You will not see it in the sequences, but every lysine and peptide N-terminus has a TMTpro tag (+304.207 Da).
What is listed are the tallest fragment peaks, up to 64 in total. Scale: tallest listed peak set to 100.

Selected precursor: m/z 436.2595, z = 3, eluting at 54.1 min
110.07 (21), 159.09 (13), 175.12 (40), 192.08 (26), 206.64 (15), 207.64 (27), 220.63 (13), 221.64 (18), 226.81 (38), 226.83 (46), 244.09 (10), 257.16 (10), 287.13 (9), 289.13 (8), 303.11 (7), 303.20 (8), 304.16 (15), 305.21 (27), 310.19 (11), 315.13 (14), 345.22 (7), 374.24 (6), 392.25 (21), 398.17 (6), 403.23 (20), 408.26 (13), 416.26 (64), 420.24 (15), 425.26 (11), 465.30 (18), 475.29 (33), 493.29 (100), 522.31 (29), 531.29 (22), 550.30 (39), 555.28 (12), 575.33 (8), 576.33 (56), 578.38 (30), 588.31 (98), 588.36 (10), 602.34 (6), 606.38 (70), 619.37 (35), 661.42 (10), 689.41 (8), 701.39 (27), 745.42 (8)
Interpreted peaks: 493.29 -> b2 | 588.31 -> y6 | 606.38 -> b3 | 416.26 -> y4 | 175.12 -> y1 | 475.29 -> b2-H2O | 578.38 -> a3 | 305.21 -> tag ion | 701.39 -> y7 | 531.29 -> y5 | 392.25 -> b1 | 465.30 -> a2 | 315.13 -> int(GDAA) | 257.16 -> y2-NH3 | 588.36 -> b3-H2O | 244.09 -> int(GDA) | 345.22 -> y3
Sequence: STIIGDAAVR
Chance of being right: 0.99
PTMs: only the fixed ones; Elemental formula: C50[13C]7H100N14[15N]2O18; Observed mass: 1305.757 Da; Residues whose order the peaks leave open: A8-V9
Apparently also in the isolation window: DVGIPPHLR/3 at m/z 436.60, with 425.26 -> y3 | 522.31 -> y4 | 576.33 -> b3 | 619.37 -> y5 | 689.41 -> b4

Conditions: The enzyme used for digestion was trypsin. MS/MS acquired on Orbitrap Fusion Lumos.